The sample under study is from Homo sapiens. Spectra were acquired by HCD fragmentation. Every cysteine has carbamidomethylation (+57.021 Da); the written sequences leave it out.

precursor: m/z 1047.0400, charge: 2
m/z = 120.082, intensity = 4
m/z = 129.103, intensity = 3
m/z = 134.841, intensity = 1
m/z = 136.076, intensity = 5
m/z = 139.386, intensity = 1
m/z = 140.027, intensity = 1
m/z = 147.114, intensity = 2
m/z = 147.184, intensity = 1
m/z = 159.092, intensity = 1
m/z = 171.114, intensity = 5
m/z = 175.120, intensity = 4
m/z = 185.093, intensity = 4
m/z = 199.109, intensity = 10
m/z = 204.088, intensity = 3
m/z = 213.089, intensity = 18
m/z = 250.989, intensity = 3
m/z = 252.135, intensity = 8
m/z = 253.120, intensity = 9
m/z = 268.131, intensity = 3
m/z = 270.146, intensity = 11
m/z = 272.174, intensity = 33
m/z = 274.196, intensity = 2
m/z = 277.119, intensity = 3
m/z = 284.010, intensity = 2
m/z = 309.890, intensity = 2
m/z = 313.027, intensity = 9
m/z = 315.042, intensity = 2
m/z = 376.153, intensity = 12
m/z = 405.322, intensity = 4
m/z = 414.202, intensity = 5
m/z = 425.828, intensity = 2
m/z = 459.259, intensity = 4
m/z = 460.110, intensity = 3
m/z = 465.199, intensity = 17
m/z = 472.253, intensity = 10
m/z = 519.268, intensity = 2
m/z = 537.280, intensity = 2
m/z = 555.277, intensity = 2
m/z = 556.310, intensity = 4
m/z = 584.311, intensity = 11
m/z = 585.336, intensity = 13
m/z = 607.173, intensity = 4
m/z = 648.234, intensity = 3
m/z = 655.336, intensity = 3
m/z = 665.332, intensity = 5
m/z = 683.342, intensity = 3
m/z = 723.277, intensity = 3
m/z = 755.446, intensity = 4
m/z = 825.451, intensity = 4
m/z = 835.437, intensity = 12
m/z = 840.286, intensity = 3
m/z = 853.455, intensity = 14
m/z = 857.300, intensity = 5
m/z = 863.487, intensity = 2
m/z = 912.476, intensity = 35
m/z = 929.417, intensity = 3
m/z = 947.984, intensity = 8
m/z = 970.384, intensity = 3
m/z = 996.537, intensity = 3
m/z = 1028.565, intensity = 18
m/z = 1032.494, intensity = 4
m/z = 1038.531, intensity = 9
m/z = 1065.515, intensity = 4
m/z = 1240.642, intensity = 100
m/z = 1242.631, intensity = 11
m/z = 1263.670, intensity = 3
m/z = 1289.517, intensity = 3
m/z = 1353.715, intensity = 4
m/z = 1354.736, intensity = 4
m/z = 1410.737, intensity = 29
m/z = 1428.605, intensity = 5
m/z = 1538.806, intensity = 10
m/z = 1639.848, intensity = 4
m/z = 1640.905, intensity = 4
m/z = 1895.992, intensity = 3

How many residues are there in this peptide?
The peptide has 20 residues.

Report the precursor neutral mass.
2092.065 Da, found by subtracting 1.00728 from the m/z and multiplying the difference by 2.

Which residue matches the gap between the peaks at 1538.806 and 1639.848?
The interval measures 101.042 and matches threonine (T), residue mass 101.048.

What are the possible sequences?
TPAPSTQGLPDSWGIIAEPR
How sure: 99%

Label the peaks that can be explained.
1240.642 y11+
912.476 y17++
272.174 y2+
1410.737 y13+
213.089 internal PD
1028.565 y9+
853.455 b9+
585.336 y5+
835.437 b9-H2O+
270.146 b3+
584.311 internal PSTQGL
472.253 y4+
1538.806 y14+
199.109 b2+
1038.531 precursor-NH3++
252.135 b3-H2O+
947.984 y18++
414.202 internal PSTQ
171.114 a2+
665.332 b7-H2O+
1639.848 y15+
755.446 y7+
175.120 y1+
1353.715 y12+
825.451 a9+
185.093 internal PS
1065.515 b11+
683.342 b7+
555.277 b6+
159.092 W immonium

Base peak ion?
What appears at m/z 1240.642 is y11+, namely the last 11 residues (PDSWGIIAEPR), charge 1+.

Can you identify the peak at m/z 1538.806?
m/z 1538.806, ion y14+, the last 14 residues (QGLPDSWGIIAEPR), charge 1+.